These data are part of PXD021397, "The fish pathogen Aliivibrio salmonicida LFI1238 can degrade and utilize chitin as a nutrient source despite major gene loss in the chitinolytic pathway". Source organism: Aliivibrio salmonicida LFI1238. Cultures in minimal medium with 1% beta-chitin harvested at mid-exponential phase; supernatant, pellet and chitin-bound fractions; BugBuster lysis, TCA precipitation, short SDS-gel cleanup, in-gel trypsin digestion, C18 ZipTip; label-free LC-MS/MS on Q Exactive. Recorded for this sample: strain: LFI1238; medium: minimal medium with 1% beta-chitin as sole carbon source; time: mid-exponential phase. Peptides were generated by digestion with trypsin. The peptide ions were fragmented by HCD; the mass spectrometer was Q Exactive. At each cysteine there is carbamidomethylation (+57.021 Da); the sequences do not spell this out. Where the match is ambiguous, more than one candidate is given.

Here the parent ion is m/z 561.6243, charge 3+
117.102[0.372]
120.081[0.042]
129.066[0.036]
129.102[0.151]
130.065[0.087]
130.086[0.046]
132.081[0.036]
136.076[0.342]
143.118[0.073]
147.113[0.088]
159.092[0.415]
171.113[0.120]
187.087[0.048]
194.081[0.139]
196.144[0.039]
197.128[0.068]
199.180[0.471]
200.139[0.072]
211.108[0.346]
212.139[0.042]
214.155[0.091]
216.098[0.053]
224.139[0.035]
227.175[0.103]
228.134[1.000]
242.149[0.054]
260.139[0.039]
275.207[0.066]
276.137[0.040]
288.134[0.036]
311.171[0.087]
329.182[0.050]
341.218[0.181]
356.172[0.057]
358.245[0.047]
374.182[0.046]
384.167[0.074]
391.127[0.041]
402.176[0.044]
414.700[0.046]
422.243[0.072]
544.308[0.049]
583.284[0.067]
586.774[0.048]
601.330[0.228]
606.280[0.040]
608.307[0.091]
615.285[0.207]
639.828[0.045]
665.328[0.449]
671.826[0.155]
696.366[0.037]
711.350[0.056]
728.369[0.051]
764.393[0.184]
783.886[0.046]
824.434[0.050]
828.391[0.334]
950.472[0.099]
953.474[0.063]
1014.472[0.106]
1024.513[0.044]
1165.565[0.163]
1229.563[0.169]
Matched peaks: 147.113 is y1, 275.207 is y2, 422.243 is y3, 608.307 is y5, 665.328 is y6, 828.391 is y7, 414.700 is y7²⁺, 1014.472 is y8, 586.774 is y10²⁺, 1229.563 is y11, 615.285 is y11²⁺, 671.826 is y12²⁺, 728.369 is y13²⁺, 228.134 is b2, 341.218 is b3, 129.102 is y1-H2O, 130.086 is y1-NH3, 358.245 is y3-CH4SO, 544.308 is y5-CH4SO, 601.330 is y6-CH4SO, 764.393 is y7-CH4SO, 950.472 is y8-CH4SO, 1165.565 is y11-CH4SO, 583.284 is y11-CH4SO²⁺, 606.280 is y11-H2O²⁺, 639.828 is y12-CH4SO²⁺, 696.366 is y13-CH4SO²⁺, 783.886 is y14-NH3²⁺, 211.108 is b2-NH3, 200.139 is a2, 199.180 is int(II-CO), 214.155 is int(QI-CO), 216.098 is int(GGT), 227.175 is int(II), 242.149 is int(QI), 260.139 is int(TW-CO), 276.137 is int(M(ox)K), 288.134 is int(TW), 329.182 is int(IGGT), 391.127 is int(GGEM(ox)), 402.176 is int(GGTW), 136.076 is imm. Y, 159.092 is imm. W
Peptide call: VQIIGGTWYGGEM(ox)KK
Match probability: 99%
Molecular formula: C76H119N19O22S
Precursor mass error: +0.8 ppm
Matched intensity: 80%
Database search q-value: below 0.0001
From protein: Phosphoenolpyruvate carboxykinase (ATP) (pckA, B6EGP7)
Location: 199-213
Precursor neutral mass: 1681.851 Da
Order not shown by the fragments: V1-Q2, G6-T7, G11-E12
Likely co-fragmented peptide: VAELCIQYK/2 at m/z 562.29, with 171.113 is b2, 711.350 is y5, 824.434 is y6, 953.474 is y7, 1024.513 is y8